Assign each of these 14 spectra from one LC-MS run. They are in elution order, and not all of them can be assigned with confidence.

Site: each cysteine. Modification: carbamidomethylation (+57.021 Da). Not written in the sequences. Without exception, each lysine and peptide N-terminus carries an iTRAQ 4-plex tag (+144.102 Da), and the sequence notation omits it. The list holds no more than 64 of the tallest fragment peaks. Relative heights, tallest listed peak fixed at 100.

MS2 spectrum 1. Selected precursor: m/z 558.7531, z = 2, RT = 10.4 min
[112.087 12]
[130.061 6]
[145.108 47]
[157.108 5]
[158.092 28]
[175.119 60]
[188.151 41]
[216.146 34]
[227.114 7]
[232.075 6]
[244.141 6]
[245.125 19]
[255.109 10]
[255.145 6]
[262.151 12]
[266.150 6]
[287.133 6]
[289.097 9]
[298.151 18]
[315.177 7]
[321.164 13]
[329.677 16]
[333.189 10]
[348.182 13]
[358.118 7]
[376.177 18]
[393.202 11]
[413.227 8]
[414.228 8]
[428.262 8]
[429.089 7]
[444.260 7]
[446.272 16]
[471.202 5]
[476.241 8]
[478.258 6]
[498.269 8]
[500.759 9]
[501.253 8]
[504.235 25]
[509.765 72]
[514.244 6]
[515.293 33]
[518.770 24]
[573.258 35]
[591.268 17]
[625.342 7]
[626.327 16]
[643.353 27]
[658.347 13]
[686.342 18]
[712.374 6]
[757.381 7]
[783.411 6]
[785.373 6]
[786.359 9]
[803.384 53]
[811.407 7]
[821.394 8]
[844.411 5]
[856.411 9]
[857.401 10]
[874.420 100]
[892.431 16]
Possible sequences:
#1 ACQS(+79.97)LASR (98%)
Ion assignments: {"112.087": "imm R-NH3", "145.108": "cleaved tag", "157.108": "y1-H2O", "158.092": "y1-NH3", "175.119": "y1", "188.151": "a1", "216.146": "b1", "244.141": "y2-H2O", "245.125": "y2-NH3", "262.151": "y2", "289.097": "internal CQ", "315.177": "y3-H2O", "333.189": "y3", "348.182": "a2", "376.177": "b2", "428.262": "y4-H2O", "446.272": "y4", "476.241": "a3", "504.235": "b3", "509.765": "parent-H3PO4++", "515.293": "y5-H3PO4", "573.258": "b4-H3PO4", "643.353": "y6-H3PO4", "686.342": "b5-H3PO4", "757.381": "b6-H3PO4", "803.384": "y7-H3PO4", "844.411": "b7-H3PO4"}

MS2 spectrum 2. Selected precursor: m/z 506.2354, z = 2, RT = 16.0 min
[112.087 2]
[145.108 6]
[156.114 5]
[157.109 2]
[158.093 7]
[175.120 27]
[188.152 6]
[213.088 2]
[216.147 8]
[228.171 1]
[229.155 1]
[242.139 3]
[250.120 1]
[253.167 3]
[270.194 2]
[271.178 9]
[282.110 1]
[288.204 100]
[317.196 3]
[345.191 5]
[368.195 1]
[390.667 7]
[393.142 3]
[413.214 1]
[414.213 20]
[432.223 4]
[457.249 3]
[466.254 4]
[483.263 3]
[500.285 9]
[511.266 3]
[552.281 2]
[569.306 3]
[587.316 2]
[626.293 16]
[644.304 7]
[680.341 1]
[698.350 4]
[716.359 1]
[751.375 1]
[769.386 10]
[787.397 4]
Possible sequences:
#1 AES(+79.97)PDLR (98%)
Ion assignments: {"112.087": "imm R-NH3", "145.108": "cleaved tag", "157.109": "y1-H2O", "158.093": "y1-NH3", "175.120": "y1", "188.152": "a1", "213.088": "internal PD", "216.147": "b1", "270.194": "y2-H2O", "271.178": "y2-NH3", "288.204": "y2", "317.196": "a2", "345.191": "b2", "414.213": "b3-H3PO4", "457.249": "parent-H3PO4++", "483.263": "y4-NH3", "500.285": "y4", "511.266": "b4-H3PO4", "569.306": "y5-H3PO4", "626.293": "b5-H3PO4", "698.350": "y6-H3PO4"}

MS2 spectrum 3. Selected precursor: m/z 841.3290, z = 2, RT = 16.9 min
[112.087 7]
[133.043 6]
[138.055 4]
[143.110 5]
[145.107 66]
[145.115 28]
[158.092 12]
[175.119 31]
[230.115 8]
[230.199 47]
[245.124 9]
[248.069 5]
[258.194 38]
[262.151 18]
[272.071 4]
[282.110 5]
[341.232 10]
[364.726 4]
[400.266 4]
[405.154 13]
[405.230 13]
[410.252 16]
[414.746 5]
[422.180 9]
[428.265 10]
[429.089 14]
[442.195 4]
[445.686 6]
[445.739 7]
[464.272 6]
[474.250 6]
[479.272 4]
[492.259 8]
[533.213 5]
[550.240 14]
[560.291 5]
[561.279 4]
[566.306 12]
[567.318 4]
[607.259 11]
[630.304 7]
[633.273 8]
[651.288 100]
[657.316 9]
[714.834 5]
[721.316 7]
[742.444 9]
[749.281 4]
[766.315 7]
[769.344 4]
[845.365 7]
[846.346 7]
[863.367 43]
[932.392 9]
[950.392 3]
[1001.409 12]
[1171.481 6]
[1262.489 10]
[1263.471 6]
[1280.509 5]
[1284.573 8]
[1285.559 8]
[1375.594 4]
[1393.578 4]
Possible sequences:
#1 IM(+15.99)SCS(+79.97)PDTQCSR (90%)
#2 IM(+15.99)S(+79.97)CSPDTQCSR (5%)
Ion assignments for the leading candidate: {"112.087": "imm R-NH3", "133.043": "imm C(cam)", "145.107": "cleaved tag", "158.092": "y1-NH3", "175.119": "y1", "230.115": "internal TQ", "230.199": "a1", "245.124": "y2-NH3", "248.069": "internal SC", "258.194": "b1", "262.151": "y2", "341.232": "b2-CH4SO", "405.154": "y3-NH3", "405.230": "b2", "422.180": "y3", "428.265": "b3-CH4SO", "442.195": "internal PDTQ", "474.250": "b3-H2O", "492.259": "b3", "533.213": "y4-NH3", "550.240": "y4", "633.273": "y5-H2O", "651.288": "y5", "721.316": "b5-H3PO4", "749.281": "y6-NH3", "766.315": "y6", "846.346": "y7-NH3", "863.367": "y7", "932.392": "y8-H3PO4"}

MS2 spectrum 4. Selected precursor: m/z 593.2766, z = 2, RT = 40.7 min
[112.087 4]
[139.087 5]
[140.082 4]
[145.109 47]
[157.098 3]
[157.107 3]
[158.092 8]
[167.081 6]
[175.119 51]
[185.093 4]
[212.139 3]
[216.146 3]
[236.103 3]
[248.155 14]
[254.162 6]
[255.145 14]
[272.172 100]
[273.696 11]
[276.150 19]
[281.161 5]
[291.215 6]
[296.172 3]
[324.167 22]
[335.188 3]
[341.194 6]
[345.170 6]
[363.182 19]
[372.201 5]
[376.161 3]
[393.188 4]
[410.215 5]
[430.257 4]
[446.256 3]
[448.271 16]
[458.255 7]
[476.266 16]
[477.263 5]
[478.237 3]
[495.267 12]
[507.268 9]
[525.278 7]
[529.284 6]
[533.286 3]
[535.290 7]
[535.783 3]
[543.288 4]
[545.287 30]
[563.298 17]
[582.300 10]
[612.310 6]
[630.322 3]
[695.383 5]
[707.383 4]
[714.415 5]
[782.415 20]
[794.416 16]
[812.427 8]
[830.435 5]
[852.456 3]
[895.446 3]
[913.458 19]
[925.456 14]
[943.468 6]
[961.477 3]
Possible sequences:
#1 MSLSPSS(+79.97)PR (85%)
#2 MSLS(+79.97)PSSPR (10%)
Ion assignments for the leading candidate: {"112.087": "imm R-NH3", "145.109": "cleaved tag", "157.098": "internal SP-CO", "157.107": "y1-H2O", "158.092": "y1-NH3", "167.081": "internal SP-H2O", "175.119": "y1", "185.093": "internal SP", "248.155": "a1", "254.162": "y2-H2O", "255.145": "y2-NH3", "272.172": "y2", "276.150": "b1", "335.188": "a2", "341.194": "y3-H3PO4", "345.170": "b2-H2O", "363.182": "b2", "448.271": "a3", "458.255": "b3-H2O", "476.266": "b3", "477.263": "b3 13C", "525.278": "y5-H3PO4", "545.287": "b4-H2O", "563.298": "b4", "612.310": "y6-H3PO4", "812.427": "y8-H3PO4", "913.458": "b8-H3PO4"}

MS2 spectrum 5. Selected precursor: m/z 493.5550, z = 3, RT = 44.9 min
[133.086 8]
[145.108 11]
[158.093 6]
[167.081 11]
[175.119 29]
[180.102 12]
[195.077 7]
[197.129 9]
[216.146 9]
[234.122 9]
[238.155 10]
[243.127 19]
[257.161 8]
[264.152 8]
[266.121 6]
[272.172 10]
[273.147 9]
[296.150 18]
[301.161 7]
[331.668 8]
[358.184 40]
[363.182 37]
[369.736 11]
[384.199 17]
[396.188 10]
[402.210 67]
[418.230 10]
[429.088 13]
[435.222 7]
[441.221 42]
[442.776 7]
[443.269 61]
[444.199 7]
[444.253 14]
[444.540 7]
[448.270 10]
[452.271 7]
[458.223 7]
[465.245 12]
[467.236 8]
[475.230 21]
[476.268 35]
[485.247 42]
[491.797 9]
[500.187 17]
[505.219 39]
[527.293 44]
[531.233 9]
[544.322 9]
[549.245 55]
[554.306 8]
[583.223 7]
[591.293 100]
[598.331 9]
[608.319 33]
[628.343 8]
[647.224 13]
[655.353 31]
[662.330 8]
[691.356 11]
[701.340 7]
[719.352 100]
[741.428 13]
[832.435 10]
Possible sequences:
#1 AM(+15.99)LDQLM(+15.99)GTS(+79.97)R (85%)
#2 AM(+15.99)LDQLM(+15.99)GT(+79.97)SR (15%)
Ion assignments for the leading candidate: {"145.108": "cleaved tag", "158.093": "y1-NH3", "175.119": "y1", "216.146": "b1", "331.668": "y6-H3PO4++", "363.182": "b2", "402.210": "y4-H3PO4", "448.270": "a3", "476.268": "b3", "500.187": "y4", "527.293": "b4-CH4SO", "549.245": "y5-H3PO4", "583.223": "y5-CH4SO", "591.293": "b4", "647.224": "y5", "655.353": "b5-CH4SO", "662.330": "y6-H3PO4", "691.356": "a5", "701.340": "b5-H2O", "719.352": "b5", "832.435": "b6"}

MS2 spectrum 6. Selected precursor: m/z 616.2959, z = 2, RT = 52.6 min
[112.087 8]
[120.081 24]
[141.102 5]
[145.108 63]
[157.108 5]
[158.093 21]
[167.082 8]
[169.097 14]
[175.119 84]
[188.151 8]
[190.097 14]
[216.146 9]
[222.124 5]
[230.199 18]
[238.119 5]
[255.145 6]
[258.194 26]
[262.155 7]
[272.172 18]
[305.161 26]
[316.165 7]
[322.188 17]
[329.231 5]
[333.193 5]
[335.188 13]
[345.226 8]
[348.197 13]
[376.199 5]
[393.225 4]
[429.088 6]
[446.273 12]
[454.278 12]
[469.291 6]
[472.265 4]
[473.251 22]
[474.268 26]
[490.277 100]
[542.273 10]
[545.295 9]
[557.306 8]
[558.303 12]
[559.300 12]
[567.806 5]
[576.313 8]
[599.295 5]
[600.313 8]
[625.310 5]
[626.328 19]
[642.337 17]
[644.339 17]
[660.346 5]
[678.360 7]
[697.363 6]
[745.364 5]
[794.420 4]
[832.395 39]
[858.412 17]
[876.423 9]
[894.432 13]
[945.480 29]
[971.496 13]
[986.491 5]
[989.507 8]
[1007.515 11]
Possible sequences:
#1 LSETS(+79.97)PAFR (90%)
#2 LSET(+79.97)SPAFR (5%)
Ion assignments for the leading candidate: {"112.087": "imm R-NH3", "120.081": "imm F", "141.102": "internal PA-CO", "145.108": "cleaved tag", "157.108": "y1-H2O", "158.093": "y1-NH3", "169.097": "internal PA", "175.119": "y1", "230.199": "a1", "258.194": "b1", "305.161": "y2-NH3", "316.165": "internal PAF", "322.188": "y2", "345.226": "b2", "376.199": "y3-NH3", "393.225": "y3", "446.273": "a3", "472.265": "y4-H2O", "473.251": "y4-NH3", "474.268": "b3", "490.277": "y4", "557.306": "b4-H2O", "559.300": "y5-H3PO4", "644.339": "b5-H3PO4", "660.346": "y6-H3PO4", "876.423": "y8-H3PO4"}

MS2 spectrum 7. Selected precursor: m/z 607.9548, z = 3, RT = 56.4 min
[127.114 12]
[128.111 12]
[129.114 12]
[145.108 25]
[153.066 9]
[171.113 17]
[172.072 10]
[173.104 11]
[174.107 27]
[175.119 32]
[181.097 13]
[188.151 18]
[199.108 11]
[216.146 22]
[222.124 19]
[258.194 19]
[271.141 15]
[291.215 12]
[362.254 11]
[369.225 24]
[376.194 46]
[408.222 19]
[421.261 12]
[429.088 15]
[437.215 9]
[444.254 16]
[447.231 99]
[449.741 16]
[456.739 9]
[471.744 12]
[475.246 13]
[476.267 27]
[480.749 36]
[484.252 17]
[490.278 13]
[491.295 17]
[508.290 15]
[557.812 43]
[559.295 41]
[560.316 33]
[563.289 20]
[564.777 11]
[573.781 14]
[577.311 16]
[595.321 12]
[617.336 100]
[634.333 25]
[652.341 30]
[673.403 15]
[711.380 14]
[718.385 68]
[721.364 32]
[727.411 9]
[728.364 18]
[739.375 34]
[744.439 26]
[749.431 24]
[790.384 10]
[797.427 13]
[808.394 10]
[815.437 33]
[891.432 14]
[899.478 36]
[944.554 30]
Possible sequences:
#1 LYSSGSST(+79.97)PTGLAGGSR (90%)
#2 LYSSGSS(+79.97)TPTGLAGGSR (10%)
Ion assignments for the leading candidate: {"129.114": "imm R", "145.108": "cleaved tag", "171.113": "internal GL", "175.119": "y1", "181.097": "internal PT-H2O", "199.108": "internal PT", "258.194": "b1", "376.194": "y4", "408.222": "y9++", "421.261": "b2", "447.231": "y5", "449.741": "y10-H3PO4++", "490.278": "b3-H2O", "508.290": "b3", "560.316": "y6", "577.311": "b4-H2O", "595.321": "b4", "617.336": "y7", "634.333": "b5-H2O", "652.341": "b5", "711.380": "a6", "718.385": "y8", "721.364": "b6-H2O", "739.375": "b6", "797.427": "y9-H2O", "808.394": "b7-H2O", "815.437": "y9"}

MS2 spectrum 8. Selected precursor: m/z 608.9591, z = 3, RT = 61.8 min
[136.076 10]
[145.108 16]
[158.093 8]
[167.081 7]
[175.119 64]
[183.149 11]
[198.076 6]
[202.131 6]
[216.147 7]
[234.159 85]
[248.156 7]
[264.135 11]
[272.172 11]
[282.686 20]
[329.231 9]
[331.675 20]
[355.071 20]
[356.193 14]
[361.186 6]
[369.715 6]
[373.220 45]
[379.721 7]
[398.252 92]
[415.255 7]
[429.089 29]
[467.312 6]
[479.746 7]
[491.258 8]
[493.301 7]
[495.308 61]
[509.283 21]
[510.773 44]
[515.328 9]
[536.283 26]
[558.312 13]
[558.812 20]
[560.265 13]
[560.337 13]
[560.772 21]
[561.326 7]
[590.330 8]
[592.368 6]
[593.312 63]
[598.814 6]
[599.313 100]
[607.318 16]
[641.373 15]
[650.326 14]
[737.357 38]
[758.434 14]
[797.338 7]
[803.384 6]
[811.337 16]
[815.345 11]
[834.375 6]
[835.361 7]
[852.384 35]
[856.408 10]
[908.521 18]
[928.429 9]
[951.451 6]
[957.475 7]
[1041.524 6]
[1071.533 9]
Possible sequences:
#1 ALS(+79.97)PPPSVDSNYPTR (99%)
Ion assignments: {"136.076": "imm Y", "145.108": "cleaved tag", "158.093": "y1-NH3", "175.119": "y1", "216.147": "b1", "329.231": "b2", "356.193": "y3-NH3", "373.220": "y3", "398.252": "b3-H3PO4", "495.308": "b4-H3PO4", "536.283": "y4", "650.326": "y5", "737.357": "y6", "834.375": "y7-H2O", "835.361": "y7-NH3", "852.384": "y7", "856.408": "b7-H2O", "951.451": "y8"}

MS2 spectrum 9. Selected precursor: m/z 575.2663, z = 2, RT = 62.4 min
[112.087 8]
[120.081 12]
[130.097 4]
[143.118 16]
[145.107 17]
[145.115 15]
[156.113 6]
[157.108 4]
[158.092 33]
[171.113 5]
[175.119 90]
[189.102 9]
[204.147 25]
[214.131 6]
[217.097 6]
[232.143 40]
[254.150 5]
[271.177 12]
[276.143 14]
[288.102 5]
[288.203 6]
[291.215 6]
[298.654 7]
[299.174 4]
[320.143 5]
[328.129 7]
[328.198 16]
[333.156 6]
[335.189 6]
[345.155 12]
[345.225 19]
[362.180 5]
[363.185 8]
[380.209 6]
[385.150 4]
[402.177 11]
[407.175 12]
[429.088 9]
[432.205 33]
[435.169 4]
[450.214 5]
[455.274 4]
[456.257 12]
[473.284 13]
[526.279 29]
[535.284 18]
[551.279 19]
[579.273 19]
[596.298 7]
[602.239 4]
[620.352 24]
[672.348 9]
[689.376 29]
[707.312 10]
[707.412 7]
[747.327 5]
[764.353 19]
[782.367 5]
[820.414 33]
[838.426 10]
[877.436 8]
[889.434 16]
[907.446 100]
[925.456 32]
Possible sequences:
#1 SMS(+79.97)FQGIR (98%)
Ion assignments: {"112.087": "imm R-NH3", "120.081": "imm F", "143.118": "internal GI-CO", "145.107": "cleaved tag", "157.108": "y1-H2O", "158.092": "y1-NH3", "171.113": "internal GI", "175.119": "y1", "204.147": "a1", "232.143": "b1", "271.177": "y2-NH3", "288.203": "y2", "299.174": "internal QGI", "328.198": "y3-NH3", "333.156": "internal FQG", "335.189": "a2", "345.225": "y3", "363.185": "b2", "432.205": "b3-H3PO4", "455.274": "y4-H2O", "456.257": "y4-NH3", "473.284": "y4", "526.279": "parent-H3PO4++", "579.273": "b4-H3PO4", "620.352": "y5", "689.376": "y6-H3PO4", "764.353": "b6-H3PO4", "820.414": "y7-H3PO4", "877.436": "b7-H3PO4"}

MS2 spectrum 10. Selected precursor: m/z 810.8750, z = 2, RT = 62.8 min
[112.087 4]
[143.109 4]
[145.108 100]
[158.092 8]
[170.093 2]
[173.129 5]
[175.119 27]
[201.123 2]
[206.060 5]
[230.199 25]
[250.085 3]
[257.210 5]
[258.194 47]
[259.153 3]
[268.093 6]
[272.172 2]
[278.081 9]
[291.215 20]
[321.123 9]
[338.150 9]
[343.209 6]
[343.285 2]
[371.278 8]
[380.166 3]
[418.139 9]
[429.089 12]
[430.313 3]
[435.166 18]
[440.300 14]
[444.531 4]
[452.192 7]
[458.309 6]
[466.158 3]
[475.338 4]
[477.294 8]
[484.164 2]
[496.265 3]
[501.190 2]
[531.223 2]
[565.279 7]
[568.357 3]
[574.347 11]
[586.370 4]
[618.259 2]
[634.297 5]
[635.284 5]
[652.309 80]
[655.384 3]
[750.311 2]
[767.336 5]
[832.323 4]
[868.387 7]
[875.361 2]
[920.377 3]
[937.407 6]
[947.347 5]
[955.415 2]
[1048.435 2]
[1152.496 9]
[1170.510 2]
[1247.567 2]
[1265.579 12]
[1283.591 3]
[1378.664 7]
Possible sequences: no confident match

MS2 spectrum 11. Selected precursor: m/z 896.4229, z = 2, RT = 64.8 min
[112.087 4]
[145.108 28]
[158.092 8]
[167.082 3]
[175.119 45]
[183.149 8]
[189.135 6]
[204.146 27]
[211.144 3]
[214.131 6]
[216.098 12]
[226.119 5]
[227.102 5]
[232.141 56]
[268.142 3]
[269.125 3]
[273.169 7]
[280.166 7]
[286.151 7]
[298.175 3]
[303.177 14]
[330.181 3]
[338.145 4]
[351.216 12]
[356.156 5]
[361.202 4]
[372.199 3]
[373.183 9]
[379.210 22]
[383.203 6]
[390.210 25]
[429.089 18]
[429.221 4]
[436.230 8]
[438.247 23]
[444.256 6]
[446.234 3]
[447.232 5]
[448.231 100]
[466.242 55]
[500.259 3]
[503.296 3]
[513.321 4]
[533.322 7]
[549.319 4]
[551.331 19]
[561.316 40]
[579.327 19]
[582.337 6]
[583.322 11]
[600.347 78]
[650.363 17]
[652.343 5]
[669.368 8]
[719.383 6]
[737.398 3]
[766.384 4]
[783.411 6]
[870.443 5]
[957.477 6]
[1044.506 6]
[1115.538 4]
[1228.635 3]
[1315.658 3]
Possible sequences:
#1 SFSLASSSNS(+79.97)PISQR (98%)
Ion assignments: {"112.087": "imm R-NH3", "145.108": "cleaved tag", "158.092": "y1-NH3", "175.119": "y1", "183.149": "internal PI-CO", "204.146": "a1", "211.144": "internal PI", "216.098": "internal SQ", "232.141": "b1", "280.166": "internal PIS-H2O", "286.151": "y2-NH3", "298.175": "internal PIS", "303.177": "y2", "351.216": "a2", "361.202": "b2-H2O", "372.199": "y3-H2O", "373.183": "y3-NH3", "379.210": "b2", "390.210": "y3", "438.247": "a3", "448.231": "b3-H2O", "466.242": "b3", "503.296": "y4", "551.331": "a4", "561.316": "b4-H2O", "579.327": "b4", "582.337": "y5-H2O", "583.322": "y5-NH3", "600.347": "y5", "650.363": "b5", "669.368": "y6-H3PO4", "719.383": "b6-H2O", "737.398": "b6", "783.411": "y7-H3PO4", "870.443": "y8-H3PO4", "957.477": "y9-H3PO4", "1044.506": "y10-H3PO4", "1115.538": "y11-H3PO4", "1228.635": "y12-H3PO4", "1315.658": "y13-H3PO4"}

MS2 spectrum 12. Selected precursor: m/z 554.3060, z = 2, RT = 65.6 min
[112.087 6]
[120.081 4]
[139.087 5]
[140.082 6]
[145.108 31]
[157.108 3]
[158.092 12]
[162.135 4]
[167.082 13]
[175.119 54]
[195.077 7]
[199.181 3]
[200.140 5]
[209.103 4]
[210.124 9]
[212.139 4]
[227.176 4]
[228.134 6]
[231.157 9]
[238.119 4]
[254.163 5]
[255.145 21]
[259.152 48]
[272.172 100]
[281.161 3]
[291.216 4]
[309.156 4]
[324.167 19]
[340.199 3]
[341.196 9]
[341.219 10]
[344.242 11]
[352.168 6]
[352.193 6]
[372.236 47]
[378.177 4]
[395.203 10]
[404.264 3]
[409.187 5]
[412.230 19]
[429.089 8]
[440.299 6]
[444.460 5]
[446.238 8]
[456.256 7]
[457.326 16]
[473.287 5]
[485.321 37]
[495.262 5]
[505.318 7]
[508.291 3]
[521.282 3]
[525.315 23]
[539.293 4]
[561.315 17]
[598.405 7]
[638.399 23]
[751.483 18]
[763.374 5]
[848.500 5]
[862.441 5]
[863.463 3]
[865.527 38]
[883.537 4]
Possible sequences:
#1 NLLLAS(+79.97)PR (98%)
Ion assignments: {"112.087": "imm R-NH3", "145.108": "cleaved tag", "157.108": "y1-H2O", "158.092": "y1-NH3", "175.119": "y1", "199.181": "internal LL-CO", "227.176": "internal LL", "231.157": "a1", "254.163": "y2-H2O", "255.145": "y2-NH3", "259.152": "b1", "272.172": "y2", "341.196": "y3-H3PO4", "344.242": "a2", "372.236": "b2", "412.230": "y4-H3PO4", "457.326": "a3", "485.321": "b3", "505.318": "parent-H3PO4++", "525.315": "y5-H3PO4", "598.405": "b4", "638.399": "y6-H3PO4", "751.483": "y7-H3PO4"}

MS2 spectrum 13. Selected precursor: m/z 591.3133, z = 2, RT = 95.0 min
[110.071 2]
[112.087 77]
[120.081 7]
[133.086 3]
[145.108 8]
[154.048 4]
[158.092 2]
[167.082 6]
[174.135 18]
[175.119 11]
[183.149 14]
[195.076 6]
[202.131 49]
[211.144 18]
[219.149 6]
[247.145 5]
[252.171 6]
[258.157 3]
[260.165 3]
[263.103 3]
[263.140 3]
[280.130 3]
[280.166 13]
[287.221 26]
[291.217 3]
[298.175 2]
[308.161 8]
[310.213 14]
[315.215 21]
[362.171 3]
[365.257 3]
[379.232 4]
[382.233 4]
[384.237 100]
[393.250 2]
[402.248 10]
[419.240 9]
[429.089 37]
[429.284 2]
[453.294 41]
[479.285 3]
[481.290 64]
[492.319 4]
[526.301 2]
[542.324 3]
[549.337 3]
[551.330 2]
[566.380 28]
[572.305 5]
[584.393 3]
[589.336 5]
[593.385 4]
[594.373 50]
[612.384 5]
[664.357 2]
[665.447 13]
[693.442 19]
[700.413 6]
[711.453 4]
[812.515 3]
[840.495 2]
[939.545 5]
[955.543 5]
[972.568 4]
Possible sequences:
#1 FNT(+79.97)IPPLR (45%)
Ion assignments: {"112.087": "imm R-NH3", "120.081": "imm F", "145.108": "cleaved tag", "158.092": "y1-NH3", "175.119": "y1", "542.324": "parent-H3PO4++"}

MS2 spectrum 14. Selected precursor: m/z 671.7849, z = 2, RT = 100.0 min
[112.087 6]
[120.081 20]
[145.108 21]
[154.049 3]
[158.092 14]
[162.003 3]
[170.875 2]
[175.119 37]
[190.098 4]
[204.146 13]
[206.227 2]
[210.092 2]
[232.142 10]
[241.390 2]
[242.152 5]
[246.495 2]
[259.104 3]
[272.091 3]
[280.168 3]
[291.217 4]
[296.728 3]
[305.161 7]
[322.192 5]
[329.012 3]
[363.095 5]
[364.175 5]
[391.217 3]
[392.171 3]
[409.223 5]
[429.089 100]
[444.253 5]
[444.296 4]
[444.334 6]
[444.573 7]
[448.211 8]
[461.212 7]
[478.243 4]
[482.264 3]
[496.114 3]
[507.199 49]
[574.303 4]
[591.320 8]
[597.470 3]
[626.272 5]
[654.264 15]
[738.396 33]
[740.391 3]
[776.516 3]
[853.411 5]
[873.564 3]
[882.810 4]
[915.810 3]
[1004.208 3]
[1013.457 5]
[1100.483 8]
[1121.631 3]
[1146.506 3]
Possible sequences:
#1 SCDFLS(+79.97)SFR (85%)
#2 SCDFLSS(+79.97)FR (10%)
Ion assignments for the leading candidate: {"112.087": "imm R-NH3", "120.081": "imm F", "145.108": "cleaved tag", "158.092": "y1-NH3", "175.119": "y1", "204.146": "a1", "232.142": "b1", "305.161": "y2-NH3", "322.192": "y2", "364.175": "a2", "391.217": "y3-H2O", "392.171": "b2", "409.223": "y3", "478.243": "y4-H3PO4", "507.199": "b3", "591.320": "y5-H3PO4", "626.272": "a4", "654.264": "b4", "738.396": "y6-H3PO4", "853.411": "y7-H3PO4", "1013.457": "y8-H3PO4"}

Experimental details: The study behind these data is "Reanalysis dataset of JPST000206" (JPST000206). The sample material stems from Homo sapiens. IMAC phosphopeptide enrichment, iTRAQ labelling (metastatic 116/117, parent 114/115), SCX fractionation, reversed-phase LC-MS/MS on LTQ Orbitrap Velos with HCD or CID fragmentation. Sample conditions: strain: HCT116; material: cells; extract: IMAC phosphopeptide enrichment; itraq mix: metastatic clone (116, 117) and non-metastatic parent clone (114, 115). Protease for the digest: trypsin. Instrument of acquisition: LTQ Orbitrap Velos.